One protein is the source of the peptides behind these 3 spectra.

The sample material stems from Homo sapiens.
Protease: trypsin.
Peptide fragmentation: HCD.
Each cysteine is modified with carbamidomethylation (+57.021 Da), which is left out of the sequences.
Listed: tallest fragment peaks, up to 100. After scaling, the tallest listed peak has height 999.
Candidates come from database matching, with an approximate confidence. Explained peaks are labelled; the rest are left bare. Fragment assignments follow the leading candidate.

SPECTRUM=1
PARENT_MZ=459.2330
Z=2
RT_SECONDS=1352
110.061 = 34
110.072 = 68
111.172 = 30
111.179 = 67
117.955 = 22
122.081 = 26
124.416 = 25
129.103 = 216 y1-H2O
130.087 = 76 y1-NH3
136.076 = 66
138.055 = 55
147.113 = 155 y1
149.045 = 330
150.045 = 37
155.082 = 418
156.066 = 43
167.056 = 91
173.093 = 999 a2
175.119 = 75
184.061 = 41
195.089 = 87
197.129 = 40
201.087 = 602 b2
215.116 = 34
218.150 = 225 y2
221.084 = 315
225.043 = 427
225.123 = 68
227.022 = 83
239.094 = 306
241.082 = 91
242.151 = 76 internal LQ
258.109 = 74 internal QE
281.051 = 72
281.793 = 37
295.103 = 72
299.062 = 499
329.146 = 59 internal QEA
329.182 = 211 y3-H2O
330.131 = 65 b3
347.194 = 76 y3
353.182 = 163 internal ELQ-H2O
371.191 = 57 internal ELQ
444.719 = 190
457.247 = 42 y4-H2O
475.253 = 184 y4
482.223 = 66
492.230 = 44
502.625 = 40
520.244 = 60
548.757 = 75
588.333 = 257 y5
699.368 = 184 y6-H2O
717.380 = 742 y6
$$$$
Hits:
1. AEELQEAK (prob. 0.99)

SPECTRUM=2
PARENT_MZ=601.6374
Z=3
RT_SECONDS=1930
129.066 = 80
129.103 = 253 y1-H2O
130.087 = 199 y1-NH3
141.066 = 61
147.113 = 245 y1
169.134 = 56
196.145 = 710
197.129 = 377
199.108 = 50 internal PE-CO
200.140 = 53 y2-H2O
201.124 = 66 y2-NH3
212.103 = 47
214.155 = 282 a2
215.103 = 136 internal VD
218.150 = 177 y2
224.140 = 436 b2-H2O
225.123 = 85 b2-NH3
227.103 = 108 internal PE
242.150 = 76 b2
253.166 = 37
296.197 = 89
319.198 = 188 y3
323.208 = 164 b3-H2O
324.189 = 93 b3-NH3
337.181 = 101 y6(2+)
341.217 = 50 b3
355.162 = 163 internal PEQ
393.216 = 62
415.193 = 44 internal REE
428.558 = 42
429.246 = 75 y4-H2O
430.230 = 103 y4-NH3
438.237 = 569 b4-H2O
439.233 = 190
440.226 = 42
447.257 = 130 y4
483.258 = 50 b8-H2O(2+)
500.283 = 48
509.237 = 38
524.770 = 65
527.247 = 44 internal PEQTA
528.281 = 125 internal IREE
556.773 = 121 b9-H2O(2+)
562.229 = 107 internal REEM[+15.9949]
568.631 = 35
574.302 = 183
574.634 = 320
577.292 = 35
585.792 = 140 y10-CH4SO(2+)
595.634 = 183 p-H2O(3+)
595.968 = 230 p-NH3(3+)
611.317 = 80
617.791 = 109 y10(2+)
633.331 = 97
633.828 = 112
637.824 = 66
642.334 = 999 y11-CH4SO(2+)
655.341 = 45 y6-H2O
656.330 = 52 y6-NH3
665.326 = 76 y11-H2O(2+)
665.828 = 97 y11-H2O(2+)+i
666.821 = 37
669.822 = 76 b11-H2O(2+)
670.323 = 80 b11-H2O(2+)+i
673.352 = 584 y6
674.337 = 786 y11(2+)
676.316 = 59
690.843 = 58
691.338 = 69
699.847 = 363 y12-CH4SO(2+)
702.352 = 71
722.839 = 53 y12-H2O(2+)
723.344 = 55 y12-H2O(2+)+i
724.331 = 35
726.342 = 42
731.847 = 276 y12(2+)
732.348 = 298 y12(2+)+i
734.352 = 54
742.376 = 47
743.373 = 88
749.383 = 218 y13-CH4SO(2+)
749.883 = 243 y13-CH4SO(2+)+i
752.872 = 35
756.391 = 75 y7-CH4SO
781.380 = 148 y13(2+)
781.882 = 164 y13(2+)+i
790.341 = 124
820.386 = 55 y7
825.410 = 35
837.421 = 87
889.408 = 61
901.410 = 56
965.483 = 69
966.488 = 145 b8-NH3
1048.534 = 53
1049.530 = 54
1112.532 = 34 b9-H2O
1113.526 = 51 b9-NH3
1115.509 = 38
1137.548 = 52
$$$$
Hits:
1. QLVDIREEM[+15.9949]PEQTAK (prob. 0.99)

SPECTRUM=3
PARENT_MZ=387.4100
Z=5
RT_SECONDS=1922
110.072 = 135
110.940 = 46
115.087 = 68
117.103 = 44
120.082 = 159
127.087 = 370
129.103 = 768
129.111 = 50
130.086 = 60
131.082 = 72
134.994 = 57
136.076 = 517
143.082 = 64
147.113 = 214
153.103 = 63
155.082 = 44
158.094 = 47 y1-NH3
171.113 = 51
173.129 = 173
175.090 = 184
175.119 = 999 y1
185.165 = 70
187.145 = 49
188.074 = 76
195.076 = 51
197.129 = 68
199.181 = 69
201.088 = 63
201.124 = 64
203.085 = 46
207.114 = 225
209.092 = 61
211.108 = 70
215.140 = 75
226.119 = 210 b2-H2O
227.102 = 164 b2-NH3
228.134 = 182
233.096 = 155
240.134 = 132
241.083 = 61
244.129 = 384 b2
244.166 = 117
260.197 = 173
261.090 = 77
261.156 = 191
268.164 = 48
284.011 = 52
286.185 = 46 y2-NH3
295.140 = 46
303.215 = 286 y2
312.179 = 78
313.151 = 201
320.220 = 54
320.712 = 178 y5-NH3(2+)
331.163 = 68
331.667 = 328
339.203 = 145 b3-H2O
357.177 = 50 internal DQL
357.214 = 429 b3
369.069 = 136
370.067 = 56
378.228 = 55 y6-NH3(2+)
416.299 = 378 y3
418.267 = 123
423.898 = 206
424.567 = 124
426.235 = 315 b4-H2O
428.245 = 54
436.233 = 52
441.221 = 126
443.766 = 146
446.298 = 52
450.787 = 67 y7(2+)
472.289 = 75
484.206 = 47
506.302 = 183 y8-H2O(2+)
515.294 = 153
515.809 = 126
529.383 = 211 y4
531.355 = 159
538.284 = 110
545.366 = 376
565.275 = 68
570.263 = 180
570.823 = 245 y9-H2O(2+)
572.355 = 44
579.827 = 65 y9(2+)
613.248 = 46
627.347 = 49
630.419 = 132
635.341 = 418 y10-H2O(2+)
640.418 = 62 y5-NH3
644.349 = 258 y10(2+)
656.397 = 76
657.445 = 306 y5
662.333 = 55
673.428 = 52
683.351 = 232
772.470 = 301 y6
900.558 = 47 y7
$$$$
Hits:
1. KDISAMEEEKDQLIKR (prob. 0.90)

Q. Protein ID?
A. Intraflagellar transport protein 81 homolog (IFT81, Q8WYA0).

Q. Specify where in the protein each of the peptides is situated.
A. QLVDIREEMPEQTAK (49-63), KDISAMEEEKDQLIKR (173-188), AEELQEAK (359-366).

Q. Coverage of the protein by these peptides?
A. 39 of the 676 residues, or 6%.